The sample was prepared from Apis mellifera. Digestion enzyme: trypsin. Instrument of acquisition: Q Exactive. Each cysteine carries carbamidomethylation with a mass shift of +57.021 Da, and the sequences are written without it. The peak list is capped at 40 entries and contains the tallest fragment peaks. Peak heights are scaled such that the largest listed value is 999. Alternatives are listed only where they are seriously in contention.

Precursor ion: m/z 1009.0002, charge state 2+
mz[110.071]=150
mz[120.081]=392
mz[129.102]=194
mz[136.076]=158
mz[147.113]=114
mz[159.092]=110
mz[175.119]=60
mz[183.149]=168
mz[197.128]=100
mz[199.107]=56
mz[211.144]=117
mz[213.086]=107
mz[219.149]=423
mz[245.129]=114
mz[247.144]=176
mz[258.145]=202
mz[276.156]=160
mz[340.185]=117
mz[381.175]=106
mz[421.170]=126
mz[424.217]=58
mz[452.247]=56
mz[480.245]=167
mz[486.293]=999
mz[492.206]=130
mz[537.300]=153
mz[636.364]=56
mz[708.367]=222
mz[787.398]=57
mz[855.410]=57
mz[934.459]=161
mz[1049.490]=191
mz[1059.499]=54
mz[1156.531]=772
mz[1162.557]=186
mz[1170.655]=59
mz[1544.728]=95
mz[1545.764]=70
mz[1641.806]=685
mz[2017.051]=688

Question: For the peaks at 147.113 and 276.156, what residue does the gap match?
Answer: The spacing comes out at 129.043. That corresponds to glutamate (E), residue mass 129.043.

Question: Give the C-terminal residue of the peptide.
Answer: Lysine (K)

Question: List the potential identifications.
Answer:
1. FVEPPDAVLDFWDPIEK	very strong

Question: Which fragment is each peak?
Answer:
mz,ion
147.113,y1 +K
276.156,y2 +E
486.293,y4 +PI
787.398,y6 +WD
934.459,y7 +F
1049.490,y8 +D
1162.557,y9 +L
1641.806,y14
247.144,b2 +FV
855.410,b8
129.102,y1-18
258.145,y2-18
219.149,a2
183.149,int PI-28
211.144,int PI
213.086,int PD
340.185,int PIE
381.175,int PPDA
480.245,int PPDAV
120.081,Imm-F
159.092,Imm-W

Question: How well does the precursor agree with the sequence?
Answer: Error -1.1 ppm vs. calculated m/z 1009.0013.

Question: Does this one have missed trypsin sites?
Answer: Missed sites: 0.